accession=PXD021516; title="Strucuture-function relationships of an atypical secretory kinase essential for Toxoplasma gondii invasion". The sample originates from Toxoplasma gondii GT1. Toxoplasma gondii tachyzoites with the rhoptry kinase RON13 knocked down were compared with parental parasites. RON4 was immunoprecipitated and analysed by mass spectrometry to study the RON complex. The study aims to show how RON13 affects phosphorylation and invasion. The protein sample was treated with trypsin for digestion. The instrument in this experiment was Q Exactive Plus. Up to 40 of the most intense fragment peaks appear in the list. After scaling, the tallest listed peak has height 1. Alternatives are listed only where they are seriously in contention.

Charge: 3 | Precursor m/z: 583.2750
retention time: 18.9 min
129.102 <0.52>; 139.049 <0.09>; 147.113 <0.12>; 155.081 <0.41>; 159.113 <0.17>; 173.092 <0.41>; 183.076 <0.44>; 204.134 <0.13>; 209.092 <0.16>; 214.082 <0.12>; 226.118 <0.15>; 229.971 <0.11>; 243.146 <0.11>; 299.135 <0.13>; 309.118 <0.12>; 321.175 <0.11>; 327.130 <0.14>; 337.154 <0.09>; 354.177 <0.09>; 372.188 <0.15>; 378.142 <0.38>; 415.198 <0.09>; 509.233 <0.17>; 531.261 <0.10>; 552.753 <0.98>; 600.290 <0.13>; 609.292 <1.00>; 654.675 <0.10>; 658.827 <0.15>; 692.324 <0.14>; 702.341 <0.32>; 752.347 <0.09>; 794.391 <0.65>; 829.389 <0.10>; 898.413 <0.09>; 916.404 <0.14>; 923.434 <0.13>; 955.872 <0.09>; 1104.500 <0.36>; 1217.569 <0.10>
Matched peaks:
ion	m/z
y1	147.113
y3	321.175
y6	692.324
y7	829.389
y7(2+)	415.198
y8	916.404
y9(2+)	509.233
y10	1104.500
y10(2+)	552.753
y11	1217.569
y11(2+)	609.292
y12(2+)	658.827
y13(2+)	702.341
y1-H2O	129.102
y8-H2O	898.413
y11-H2O(2+)	600.290
b2-H2O	183.076
b4-H2O	327.130
a2	173.092
Sequence: EAGSSVLSTSHQNESSK [very high, 99%]
Chemical formula: C69H114N22O31
Share of listed intensity explained: 61%
Cleavages seen: 10 of 16
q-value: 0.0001
Species: Toxoplasma gondii
Observed mass: 1746.803 Da
Order not fixed by the main ion series: E1-S4, Q12-E14